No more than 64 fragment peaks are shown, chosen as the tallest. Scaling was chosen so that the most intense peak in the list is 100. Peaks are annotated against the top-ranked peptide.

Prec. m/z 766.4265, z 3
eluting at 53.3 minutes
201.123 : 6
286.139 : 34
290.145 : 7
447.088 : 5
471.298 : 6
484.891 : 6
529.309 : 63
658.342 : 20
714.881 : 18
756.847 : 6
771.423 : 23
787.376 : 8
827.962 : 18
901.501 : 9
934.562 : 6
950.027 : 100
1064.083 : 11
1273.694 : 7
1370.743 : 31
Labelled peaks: 529.309 (y5), 658.342 (y12^2+), 714.881 (y13^2+), 771.423 (y14^2+), 827.962 (y15^2+), 901.501 (y16^2+), 950.027 (y17^2+), 1064.083 (y19^2+), 286.139 (b3), 471.298 (int(LPFL))
Sequence: GLDLPFLLLPYRPASDPSAVR
Conf.: 90%
Other possibilities: none close
Mods: none; Elemental formula: C107H169N27O29; Error: -0.1 ppm; Backbone bonds with an ion: 9 of 20; Protein match: Meiotically up-regulated protein Msb1/Mug8 domain-containing protein (CTHT_0057410, G0SCJ0); Location: 62-82; Organism: Chaetomium thermophilum

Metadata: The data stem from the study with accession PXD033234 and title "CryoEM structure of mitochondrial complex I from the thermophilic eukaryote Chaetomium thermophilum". Taxon: Thermochaetoides thermophila. Sample details: material: purified mitochondrial complex I. Protease: trypsin. Data were collected with HCD fragmentation on Orbitrap Fusion Lumos.